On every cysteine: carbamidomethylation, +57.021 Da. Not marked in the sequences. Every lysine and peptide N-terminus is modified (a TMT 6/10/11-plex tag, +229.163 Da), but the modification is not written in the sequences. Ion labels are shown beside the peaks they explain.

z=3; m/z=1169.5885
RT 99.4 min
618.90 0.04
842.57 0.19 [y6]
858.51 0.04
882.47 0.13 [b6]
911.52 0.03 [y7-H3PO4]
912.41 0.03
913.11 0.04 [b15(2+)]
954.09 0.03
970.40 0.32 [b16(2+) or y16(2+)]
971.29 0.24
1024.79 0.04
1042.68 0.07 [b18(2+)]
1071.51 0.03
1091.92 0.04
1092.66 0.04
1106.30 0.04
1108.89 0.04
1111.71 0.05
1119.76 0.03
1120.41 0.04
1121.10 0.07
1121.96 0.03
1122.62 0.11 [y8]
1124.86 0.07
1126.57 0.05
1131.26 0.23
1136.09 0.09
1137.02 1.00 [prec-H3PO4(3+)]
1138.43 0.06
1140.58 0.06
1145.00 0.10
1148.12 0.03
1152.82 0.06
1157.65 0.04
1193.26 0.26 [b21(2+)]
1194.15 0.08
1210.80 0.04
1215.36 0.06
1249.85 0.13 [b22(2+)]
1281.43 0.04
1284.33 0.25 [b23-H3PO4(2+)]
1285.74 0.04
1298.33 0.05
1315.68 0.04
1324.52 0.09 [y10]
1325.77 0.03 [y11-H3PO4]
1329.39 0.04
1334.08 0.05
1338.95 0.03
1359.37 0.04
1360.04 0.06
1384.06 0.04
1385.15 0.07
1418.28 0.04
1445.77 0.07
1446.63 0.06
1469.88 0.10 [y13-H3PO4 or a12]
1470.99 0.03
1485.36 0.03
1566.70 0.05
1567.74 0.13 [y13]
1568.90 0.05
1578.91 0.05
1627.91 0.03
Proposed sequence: ARPSQLPEQSSSAQQN[+0.9840]GSVSDIS[+79.9663]PVQAAK
How sure: strong
Alternative assignments: none
Calculated mass: 3505.7456 Da | Error: -0.5 ppm | Bond coverage: 8 of 28 | Protein: Kinesin-like protein KIF2A (Kif2a, P28740)

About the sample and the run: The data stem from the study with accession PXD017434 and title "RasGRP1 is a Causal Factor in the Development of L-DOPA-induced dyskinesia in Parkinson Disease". The sample is from Mus musculus. Sample conditions: material: striatum; treatment: L-DOPA; extract: phosphopeptide enrichment (Fe-NTA). Digestion: trypsin. The measurements used Orbitrap Fusion as the mass spectrometer and CID for fragmentation. Fragment masses are of low resolution, good to about 0.5 m/z.